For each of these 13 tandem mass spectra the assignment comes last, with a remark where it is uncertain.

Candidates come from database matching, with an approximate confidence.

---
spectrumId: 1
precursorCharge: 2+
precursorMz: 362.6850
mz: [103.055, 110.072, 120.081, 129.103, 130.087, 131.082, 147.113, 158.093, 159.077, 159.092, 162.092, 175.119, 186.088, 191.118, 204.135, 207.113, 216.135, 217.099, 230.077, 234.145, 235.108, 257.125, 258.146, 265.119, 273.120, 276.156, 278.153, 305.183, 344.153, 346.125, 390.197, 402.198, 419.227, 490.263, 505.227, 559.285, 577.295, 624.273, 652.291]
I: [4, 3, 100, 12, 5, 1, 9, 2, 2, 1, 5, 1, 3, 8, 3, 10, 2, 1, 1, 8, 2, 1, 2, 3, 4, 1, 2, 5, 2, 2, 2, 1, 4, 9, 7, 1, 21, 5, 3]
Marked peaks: 147.11 -> y1 +K, 234.15 -> y2 +S, 305.18 -> y3 +A, 419.23 -> y4 +N, 490.26 -> y5 +A, 577.30 -> y6 +S, 235.11 -> b2 +FS, 129.10 -> y1-H2O, 130.09 -> y1-NH3, 216.14 -> y2-H2O, 402.20 -> y4-NH3, 559.29 -> y6-H2O, 217.10 -> b2-H2O, 207.11 -> a2, 278.15 -> a3, 131.08 -> internal-SA-CO, 158.09 -> internal-AN-CO, 159.08 -> internal-SA, 186.09 -> internal-AN, 257.13 -> internal-ANA, 273.12 -> internal-SAN, 120.08 -> Imm-F
ID: FSANASK (confidence 95%)
Protein's organism: Bacillus subtilis
Order taken from the database: none

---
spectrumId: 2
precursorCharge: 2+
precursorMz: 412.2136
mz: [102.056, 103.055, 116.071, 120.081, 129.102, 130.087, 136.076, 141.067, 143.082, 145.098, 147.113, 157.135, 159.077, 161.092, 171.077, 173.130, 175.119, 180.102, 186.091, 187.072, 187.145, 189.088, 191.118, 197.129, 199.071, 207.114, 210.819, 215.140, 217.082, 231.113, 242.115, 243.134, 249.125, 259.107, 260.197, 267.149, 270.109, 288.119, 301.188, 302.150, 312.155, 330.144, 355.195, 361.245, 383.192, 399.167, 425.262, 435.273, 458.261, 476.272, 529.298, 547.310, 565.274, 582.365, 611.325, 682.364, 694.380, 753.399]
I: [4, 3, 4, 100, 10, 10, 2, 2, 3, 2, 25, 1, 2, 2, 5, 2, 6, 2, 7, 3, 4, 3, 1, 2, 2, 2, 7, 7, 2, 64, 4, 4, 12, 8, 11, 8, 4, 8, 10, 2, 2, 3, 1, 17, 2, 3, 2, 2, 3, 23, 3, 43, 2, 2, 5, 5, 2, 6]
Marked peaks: 147.11 -> y1 +K, 260.20 -> y2 +L, 361.25 -> y3 +T, 476.27 -> y4 +D, 547.31 -> y5 +A, 694.38 -> y6 +F, 129.10 -> y1-H2O, 130.09 -> y1-NH3, 458.26 -> y4-H2O, 529.30 -> y5-H2O, 259.11 -> b2-H2O, 330.14 -> b3-H2O, 102.06 -> a1, 249.13 -> a2, 159.08 -> internal-AD-CO, 187.07 -> internal-AD, 187.15 -> internal-TL-CO, 189.09 -> internal-DT-CO, 197.13 -> internal-TL-H2O, 199.07 -> internal-DT-H2O, 215.14 -> internal-TL, 217.08 -> internal-DT, 270.11 -> internal-ADT-H2O, 288.12 -> internal-ADT, 120.08 -> Imm-F
ID: EFADTLK (confidence 98%)
Protein's organism: Bacillus subtilis
Order taken from the database: none

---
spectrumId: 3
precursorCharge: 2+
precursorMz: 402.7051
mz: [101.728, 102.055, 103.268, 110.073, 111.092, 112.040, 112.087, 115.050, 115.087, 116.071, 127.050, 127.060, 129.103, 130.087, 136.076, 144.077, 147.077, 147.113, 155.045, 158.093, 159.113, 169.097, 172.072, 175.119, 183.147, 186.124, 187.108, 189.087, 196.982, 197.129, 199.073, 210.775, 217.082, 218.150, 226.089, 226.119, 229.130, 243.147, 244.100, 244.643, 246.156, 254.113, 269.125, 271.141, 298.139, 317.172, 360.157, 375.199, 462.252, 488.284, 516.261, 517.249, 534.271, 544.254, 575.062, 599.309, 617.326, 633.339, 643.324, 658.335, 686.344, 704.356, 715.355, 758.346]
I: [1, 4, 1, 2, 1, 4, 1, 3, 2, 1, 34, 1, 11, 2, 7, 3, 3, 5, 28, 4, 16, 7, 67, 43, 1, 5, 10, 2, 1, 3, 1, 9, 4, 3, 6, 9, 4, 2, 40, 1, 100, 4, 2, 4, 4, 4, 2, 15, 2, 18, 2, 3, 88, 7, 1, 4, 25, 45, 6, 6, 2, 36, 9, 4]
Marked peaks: nothing assigned
ID: none found

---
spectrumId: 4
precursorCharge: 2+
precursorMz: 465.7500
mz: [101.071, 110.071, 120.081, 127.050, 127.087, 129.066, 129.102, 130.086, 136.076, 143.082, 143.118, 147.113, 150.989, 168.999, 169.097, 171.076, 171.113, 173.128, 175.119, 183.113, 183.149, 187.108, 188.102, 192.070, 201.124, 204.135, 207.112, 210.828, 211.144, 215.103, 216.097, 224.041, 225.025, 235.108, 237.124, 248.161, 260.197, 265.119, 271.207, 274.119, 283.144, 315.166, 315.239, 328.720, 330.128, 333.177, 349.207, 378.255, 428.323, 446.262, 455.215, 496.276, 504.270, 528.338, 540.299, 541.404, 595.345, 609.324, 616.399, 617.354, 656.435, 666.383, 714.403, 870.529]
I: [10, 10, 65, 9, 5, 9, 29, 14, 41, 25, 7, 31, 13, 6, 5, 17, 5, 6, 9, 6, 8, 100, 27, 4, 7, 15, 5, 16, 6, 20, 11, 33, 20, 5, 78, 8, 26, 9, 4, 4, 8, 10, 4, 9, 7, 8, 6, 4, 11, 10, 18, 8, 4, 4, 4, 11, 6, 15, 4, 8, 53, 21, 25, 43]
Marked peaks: 147.11 -> y1 +K, 248.16 -> y2 +T, 349.21 -> y3 +T, 496.28 -> y4 +F, 595.35 -> y5 +V, 666.38 -> y6 +A, 265.12 -> b2 +TY, 129.10 -> y1-H2O, 130.09 -> y1-NH3, 237.12 -> a2, 120.08 -> Imm-F, 136.08 -> Imm-Y
ID: TYAVFTTK (confidence 98%)
Protein's organism: Bacillus subtilis
Order taken from the database: T1-Y2

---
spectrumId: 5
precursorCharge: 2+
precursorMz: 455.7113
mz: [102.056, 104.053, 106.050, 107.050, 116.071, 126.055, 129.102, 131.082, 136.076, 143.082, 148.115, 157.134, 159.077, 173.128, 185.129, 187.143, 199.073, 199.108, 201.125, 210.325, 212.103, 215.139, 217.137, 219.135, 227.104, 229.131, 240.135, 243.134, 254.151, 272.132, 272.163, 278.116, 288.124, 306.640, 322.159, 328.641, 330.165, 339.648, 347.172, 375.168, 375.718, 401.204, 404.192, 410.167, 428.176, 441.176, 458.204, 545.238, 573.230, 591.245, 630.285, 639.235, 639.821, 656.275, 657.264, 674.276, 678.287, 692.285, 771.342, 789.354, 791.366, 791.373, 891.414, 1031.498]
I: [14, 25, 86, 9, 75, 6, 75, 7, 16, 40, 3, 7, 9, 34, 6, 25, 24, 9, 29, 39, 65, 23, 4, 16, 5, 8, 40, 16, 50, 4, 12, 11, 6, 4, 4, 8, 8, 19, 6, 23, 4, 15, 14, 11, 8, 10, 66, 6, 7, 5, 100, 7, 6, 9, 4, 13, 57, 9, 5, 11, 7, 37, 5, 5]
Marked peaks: 106.05 -> y1 +S, 219.14 -> y2 +I, 428.18 -> b4, 591.25 -> b5 +Y, 201.13 -> y2-H2O, 199.07 -> b2-H2O, 410.17 -> b4-H2O, 573.23 -> b5-H2O, 674.28 -> b6-H2O, 102.06 -> a1, 136.08 -> Imm-Y
ID: ESPNYTIS (confidence 80%); alternatively something unlisted (confidence 20%)

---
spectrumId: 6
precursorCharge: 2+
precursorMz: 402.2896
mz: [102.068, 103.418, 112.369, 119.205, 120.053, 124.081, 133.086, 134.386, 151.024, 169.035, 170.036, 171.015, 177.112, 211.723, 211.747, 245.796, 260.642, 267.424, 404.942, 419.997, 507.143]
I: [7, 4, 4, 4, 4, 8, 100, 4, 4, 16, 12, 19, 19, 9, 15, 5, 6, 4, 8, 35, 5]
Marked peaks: nothing assigned
ID: none found

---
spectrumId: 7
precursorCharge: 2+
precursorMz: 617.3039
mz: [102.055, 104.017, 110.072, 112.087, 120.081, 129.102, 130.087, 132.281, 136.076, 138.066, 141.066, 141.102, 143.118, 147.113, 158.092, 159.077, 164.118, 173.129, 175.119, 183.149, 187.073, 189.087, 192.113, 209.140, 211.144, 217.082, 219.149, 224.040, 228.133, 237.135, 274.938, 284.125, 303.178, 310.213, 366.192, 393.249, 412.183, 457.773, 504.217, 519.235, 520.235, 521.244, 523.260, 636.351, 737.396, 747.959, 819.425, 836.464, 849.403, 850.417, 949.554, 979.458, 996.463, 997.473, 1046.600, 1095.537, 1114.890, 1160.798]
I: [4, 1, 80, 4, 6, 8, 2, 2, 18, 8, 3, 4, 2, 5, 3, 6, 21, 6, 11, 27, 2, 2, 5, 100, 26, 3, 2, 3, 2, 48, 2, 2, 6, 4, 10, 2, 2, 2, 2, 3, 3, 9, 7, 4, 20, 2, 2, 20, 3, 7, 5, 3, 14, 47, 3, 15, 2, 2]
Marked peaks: nothing assigned
ID: no peptide assigned

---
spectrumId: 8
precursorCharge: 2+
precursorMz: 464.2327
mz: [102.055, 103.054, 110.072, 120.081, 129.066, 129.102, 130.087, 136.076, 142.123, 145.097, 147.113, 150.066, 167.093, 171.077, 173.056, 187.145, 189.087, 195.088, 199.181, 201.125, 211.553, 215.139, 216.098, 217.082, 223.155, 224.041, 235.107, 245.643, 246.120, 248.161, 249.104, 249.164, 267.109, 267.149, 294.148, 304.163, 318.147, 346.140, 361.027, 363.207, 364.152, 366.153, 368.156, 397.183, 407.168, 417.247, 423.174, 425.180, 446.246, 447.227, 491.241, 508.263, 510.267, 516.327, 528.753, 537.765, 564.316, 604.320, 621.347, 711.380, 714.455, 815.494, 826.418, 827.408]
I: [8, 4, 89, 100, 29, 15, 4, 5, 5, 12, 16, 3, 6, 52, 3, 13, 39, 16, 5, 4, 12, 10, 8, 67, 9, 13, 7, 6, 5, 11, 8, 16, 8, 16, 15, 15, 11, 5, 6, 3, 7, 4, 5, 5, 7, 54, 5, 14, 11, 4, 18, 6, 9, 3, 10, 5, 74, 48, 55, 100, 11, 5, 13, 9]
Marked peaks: 304.16 -> y2 +ER, 417.25 -> y3 +L, 564.32 -> y4 +F, 711.38 -> y5 +F, 826.42 -> y6 +D, 217.08 -> b2 +TD, 364.15 -> b3 +F, 346.14 -> b3-H2O, 189.09 -> a2, 102.06 -> Imm-E, 120.08 -> Imm-F
ID: TDFFLER (confidence 90%)
Protein's organism: Bacillus subtilis
Order taken from the database: E6-R7

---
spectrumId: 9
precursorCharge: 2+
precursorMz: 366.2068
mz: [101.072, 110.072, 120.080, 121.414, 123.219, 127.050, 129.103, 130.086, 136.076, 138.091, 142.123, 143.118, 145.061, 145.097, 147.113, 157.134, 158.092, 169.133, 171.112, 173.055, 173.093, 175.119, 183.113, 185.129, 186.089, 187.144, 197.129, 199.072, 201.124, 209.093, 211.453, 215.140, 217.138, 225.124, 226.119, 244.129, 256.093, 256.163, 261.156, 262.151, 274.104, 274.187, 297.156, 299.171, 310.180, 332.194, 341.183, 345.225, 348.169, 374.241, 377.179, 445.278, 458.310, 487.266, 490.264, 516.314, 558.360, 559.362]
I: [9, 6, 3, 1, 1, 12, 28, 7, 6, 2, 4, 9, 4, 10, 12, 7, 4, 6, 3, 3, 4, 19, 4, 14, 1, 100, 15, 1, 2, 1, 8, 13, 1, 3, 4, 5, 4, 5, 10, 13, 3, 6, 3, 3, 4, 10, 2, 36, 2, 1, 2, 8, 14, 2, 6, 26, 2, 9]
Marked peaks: 175.12 -> y1 +R, 274.19 -> y2 +V, 345.23 -> y3 +A, 458.31 -> y4 +L, 559.36 -> y5 +T, 173.06 -> b2 +GD, 274.10 -> b3 +T, 158.09 -> y1-NH3, 256.09 -> b3-H2O, 145.06 -> a2
ID: GDTLAVR (confidence 85%); alternatively something unlisted (confidence 15%)
Protein's organism: Bacillus subtilis
Order taken from the database: G1-D2

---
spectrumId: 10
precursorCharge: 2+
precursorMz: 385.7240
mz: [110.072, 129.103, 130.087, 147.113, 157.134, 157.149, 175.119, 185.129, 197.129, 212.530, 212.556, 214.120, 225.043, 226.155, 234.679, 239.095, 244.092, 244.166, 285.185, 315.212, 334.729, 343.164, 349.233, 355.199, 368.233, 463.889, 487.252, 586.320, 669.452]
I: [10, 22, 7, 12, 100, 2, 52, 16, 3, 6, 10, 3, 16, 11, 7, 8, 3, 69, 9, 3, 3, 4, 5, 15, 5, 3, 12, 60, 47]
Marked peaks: 147.11 -> y1 +K, 244.17 -> y2 +P, 487.25 -> y4 +NE, 586.32 -> y5 +V, 185.13 -> b2 +AI, 129.10 -> y1-H2O, 130.09 -> y1-NH3, 226.16 -> y2-H2O, 355.20 -> y3-H2O, 157.13 -> a2, 214.12 -> internal-VN, 244.09 -> internal-NE, 343.16 -> internal-VNE
ID: AIVNEPK (confidence 75%); alternatively something unlisted (confidence 25%)

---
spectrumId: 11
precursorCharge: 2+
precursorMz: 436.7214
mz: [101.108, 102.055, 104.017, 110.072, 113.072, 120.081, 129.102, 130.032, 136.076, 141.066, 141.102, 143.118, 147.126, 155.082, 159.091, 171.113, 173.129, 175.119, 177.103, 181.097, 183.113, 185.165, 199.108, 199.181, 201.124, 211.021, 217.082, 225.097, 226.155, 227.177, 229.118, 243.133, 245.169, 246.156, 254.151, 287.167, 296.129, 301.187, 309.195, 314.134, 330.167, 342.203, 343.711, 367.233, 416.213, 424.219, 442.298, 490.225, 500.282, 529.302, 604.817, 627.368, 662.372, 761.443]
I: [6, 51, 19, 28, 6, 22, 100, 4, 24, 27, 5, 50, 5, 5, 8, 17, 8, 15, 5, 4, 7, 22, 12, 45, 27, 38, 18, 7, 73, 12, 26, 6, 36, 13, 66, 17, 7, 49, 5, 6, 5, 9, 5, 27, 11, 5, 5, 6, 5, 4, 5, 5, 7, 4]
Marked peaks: nothing assigned
ID: unknown

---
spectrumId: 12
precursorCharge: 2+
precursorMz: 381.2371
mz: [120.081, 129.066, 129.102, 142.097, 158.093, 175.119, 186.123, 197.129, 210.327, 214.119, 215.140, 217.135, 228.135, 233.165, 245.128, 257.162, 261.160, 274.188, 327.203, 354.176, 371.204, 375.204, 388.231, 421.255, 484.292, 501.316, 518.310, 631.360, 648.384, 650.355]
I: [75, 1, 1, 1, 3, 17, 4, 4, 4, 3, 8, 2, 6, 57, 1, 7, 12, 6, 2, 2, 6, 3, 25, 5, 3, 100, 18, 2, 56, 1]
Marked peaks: 175.12 -> y1 +R, 274.19 -> y2 +V, 501.32 -> y5 +GGI, 261.16 -> b2 +FL, 375.20 -> b4 +GG, 158.09 -> y1-NH3, 257.16 -> y2-NH3, 484.29 -> y5-NH3, 233.17 -> a2, 228.14 -> internal-LGG, 327.20 -> internal-GGIV, 120.08 -> Imm-F
ID: FLGGIVR (confidence 45%); alternatively LFGGIVR (confidence 10%); alternatively something unlisted (confidence 45%)

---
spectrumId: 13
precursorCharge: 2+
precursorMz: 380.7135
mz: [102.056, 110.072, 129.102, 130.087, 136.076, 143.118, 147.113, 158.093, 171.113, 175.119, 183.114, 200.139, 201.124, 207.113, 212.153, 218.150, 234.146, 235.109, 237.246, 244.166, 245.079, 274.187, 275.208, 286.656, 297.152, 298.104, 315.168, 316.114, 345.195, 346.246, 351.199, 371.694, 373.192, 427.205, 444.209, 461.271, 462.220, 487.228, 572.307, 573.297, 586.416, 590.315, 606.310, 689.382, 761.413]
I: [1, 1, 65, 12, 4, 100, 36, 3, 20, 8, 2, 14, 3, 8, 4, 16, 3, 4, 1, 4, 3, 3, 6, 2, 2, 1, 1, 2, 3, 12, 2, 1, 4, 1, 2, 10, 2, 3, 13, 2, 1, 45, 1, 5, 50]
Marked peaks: 147.11 -> y1 +K, 275.21 -> y2 +K, 346.25 -> y3 +A, 461.27 -> y4 +D, 590.32 -> y5 +E, 689.38 -> y6 +V, 345.20 -> y6++, 171.11 -> b2 +AV, 129.10 -> y1-H2O, 130.09 -> y1-NH3, 572.31 -> y5-H2O, 286.66 -> y5-H2O++, 143.12 -> a2, 200.14 -> internal-AK, 245.08 -> internal-ED, 298.10 -> internal-EDA-H2O, 315.17 -> internal-DAK, 316.11 -> internal-EDA, 444.21 -> internal-EDAK, 102.06 -> Imm-E
ID: AVEDAKK (confidence 95%)
Protein's organism: Bacillus subtilis
Order taken from the database: none

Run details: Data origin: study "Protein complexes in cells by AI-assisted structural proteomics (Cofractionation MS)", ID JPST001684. This one is from Bacillus subtilis subsp. subtilis str. 168. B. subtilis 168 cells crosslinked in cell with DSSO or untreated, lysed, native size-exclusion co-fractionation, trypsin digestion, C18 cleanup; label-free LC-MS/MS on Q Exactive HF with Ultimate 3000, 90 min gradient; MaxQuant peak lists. The proteins were cleaved with trypsin.